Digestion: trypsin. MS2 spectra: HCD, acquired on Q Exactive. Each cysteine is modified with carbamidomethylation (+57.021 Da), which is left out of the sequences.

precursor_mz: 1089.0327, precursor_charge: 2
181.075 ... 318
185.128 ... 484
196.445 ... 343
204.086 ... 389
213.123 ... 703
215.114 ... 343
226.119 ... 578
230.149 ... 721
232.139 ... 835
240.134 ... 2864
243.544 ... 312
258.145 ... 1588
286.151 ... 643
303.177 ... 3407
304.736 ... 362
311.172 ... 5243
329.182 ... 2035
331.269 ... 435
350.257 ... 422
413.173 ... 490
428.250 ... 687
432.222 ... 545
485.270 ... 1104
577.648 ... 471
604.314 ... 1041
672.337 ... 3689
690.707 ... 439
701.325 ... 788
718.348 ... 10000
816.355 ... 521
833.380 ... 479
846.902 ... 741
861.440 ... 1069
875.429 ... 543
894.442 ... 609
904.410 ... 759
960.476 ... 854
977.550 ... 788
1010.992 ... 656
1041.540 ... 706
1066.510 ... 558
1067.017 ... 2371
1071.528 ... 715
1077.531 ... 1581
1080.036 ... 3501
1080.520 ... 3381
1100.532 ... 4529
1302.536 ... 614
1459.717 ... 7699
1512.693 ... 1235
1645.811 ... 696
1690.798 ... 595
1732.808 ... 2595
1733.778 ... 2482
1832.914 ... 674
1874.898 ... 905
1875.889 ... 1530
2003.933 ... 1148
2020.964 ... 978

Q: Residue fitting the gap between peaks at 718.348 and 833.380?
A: The match is aspartate (D): gap 115.032, residue mass 115.027.

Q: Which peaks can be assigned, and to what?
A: 232.139 is y2 +GR, 303.177 is y3 +A, 432.222 is y4 +E, 718.348 is y7 +NAT, 833.380 is y8 +D, 904.410 is y9 +A, 1100.532 is y11 +PV, 672.337 is y13(2+) +SR, 846.902 is y16(2+) +YGE, 2020.964 is y20, 1010.992 is y20(2+), 258.145 is b2 +(+43.01)-IT, 329.182 is b3 +A, 428.250 is b4 +V, 485.270 is b5 +G, 1077.531 is b10, 1459.717 is b14, 1874.898 is b18, 215.114 is y2-17, 286.151 is y3-17, 701.325 is y7-17, 816.355 is y8-17, 1512.693 is y15-17, 2003.933 is y20-17, 240.134 is b2-18, 311.172 is b3-18, 230.149 is a2, 1080.036 is p-18(2+), 1080.520 is p-17(2+), 1875.889 is b18 isotope

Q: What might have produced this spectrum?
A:
1. (+43.01)-ITAVGYGESRPVADNATEAGR, 0.90

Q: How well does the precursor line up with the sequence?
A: The error is 0.0 ppm, given a calculated m/z of 1089.0327.